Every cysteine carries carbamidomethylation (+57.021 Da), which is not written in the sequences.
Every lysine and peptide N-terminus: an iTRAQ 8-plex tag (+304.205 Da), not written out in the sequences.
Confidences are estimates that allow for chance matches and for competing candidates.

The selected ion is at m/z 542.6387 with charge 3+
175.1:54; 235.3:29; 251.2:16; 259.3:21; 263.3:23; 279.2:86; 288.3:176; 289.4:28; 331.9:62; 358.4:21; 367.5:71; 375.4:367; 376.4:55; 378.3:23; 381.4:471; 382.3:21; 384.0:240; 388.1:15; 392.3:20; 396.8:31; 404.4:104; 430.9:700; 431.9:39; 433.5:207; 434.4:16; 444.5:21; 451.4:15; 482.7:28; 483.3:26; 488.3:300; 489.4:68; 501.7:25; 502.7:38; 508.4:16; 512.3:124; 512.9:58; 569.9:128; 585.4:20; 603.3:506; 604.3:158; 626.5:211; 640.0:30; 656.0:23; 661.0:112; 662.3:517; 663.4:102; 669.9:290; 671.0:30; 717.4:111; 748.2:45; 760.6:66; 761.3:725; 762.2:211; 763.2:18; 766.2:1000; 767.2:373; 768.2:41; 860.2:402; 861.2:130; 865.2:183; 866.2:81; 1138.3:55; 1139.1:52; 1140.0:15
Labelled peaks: 175.1 -> y1, 288.3 -> y2, 375.4 -> y3, 381.4 -> b4^2+, 384.0 -> y6^2+, 404.4 -> b1, 430.9 -> b5^2+, 433.5 -> y7^2+, 482.7 -> y8^2+, 488.3 -> y4, 489.4 -> y4 M+1, 512.3 -> b6^2+, 569.9 -> b7^2+, 603.3 -> y5, 604.3 -> y5 M+1, 626.5 -> b8^2+, 661.0 -> b9-18^2+, 662.3 -> b3, 663.4 -> b3 M+1, 669.9 -> b9^2+, 717.4 -> b10-18^2+, 761.3 -> b4, 762.2 -> b4 M+1, 766.2 -> y6, 767.2 -> y6 M+1, 860.2 -> b5, 861.2 -> b5 M+1, 865.2 -> y7, 866.2 -> y7 M+1
Candidate peptides:
1. VEEVVYDLSIR | 0.99
Modified residues: only the fixed ones | Molecular formula: C66[13C]7H120N17[15N]O23 | Monoisotopic mass: 1624.8979 Da | Error: -2.2 ppm | Observed mass: 1624.894 Da

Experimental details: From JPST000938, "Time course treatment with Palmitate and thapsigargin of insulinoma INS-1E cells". Sample from Rattus rattus. Conditions of this sample: material: INS-1E insulinoma cells; strain: INS-1E. For digestion, trypsin was used. Precursors were fragmented using CID; instrument: LTQ Orbitrap Velos. Low-resolution MS/MS; allow 0.5 m/z on fragment masses.